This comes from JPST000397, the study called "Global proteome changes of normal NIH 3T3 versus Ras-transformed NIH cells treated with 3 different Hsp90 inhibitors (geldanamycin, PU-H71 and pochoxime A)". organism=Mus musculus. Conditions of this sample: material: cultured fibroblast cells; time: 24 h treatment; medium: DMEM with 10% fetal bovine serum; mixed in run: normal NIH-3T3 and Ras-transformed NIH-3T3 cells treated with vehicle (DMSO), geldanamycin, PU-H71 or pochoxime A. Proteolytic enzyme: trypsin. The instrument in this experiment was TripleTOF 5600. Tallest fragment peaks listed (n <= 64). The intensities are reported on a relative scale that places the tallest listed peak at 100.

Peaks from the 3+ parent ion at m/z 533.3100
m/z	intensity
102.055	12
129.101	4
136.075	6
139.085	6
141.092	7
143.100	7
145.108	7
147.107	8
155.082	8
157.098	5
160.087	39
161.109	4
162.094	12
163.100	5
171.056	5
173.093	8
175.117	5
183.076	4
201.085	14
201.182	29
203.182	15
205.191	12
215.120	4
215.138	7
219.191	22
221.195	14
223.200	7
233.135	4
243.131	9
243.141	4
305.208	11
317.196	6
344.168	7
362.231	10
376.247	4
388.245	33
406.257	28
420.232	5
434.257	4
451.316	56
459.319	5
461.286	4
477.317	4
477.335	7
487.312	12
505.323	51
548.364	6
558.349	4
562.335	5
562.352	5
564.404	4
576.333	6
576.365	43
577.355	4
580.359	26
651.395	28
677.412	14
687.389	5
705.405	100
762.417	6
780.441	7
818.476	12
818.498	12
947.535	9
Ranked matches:
#1 (itraq8)-TVAELEAEK(itraq8): almost certain, 99%
Elemental formula: C56[13C]14H120N16[15N]2O23
Monoisotopic mass: 1596.9184 Da
Mass error: -6.4 ppm
Bond coverage: 8 of 8
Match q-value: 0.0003
From protein: NAD(P) transhydrogenase, mitochondrial (Nnt, Q61941)
Protein positions: 454-462
Neutral mass: 1596.908 Da
Order not fixed by the main ion series: none
Peak identities:
mz,ion
451.32,y1+
580.36,y2+
651.40,y3+
780.44,y4+
406.26,b1+
505.32,b2+
576.37,b3+
705.41,b4+
818.50,b5+
947.54,b6+
562.35,y2-H2O+
317.20,y3-H2O++
762.42,y4-H2O+
487.31,b2-H2O+
558.35,b3-H2O+
687.39,b4-H2O+
477.34,a2+
548.36,a3+
677.41,a4+
173.09,int AE-CO
183.08,int AE-H2O
201.09,int AE
215.14,int EL-CO
243.13,int EL
102.06,E immonium